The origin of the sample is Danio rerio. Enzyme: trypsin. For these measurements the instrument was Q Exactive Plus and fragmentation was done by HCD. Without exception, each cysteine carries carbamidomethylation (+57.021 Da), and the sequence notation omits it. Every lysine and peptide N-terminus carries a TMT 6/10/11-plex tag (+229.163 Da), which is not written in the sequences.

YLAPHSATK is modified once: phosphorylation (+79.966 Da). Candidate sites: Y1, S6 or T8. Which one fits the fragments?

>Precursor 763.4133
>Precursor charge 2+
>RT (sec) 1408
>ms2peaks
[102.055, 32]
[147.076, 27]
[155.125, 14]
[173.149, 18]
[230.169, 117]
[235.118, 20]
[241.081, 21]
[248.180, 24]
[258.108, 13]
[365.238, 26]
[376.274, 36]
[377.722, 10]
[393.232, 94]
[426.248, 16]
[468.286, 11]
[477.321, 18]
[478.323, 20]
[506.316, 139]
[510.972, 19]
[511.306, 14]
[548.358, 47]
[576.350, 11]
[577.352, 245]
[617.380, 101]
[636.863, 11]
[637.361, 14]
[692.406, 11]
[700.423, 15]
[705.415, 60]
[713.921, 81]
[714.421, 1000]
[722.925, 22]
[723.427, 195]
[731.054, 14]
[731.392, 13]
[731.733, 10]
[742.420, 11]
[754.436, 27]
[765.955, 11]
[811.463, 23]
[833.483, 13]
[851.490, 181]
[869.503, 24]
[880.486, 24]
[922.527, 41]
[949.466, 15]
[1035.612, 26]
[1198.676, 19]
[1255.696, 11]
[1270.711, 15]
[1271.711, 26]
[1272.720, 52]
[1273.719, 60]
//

S6, not T8, is consistent with y2 at 477.321 and y3 at 548.358. The evidence from b1 at 393.232, b2 at 506.316 and b3 at 577.352 fits S6 and not Y1. Site: S6. Peptide: YLAPHS[+79.9663]ATK.

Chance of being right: 0.99
Assigned peaks: 230.169: tag ion, 235.118: int. PH, 365.238: a1, 376.274: y1, 377.722: y5-H3PO4²⁺, 393.232: b1, 426.248: y6-H3PO4²⁺, 477.321: y2, 478.323: a2, 506.316: b2, 548.358: y3, 577.352: b3, 617.380: y4-H3PO4, 714.421: p-H3PO4²⁺, 754.436: y5-H3PO4, 811.463: b5, 851.490: y6-H3PO4, 880.486: b6-H3PO4, 922.527: y7-H3PO4, 949.466: y6, 1035.612: y8-H3PO4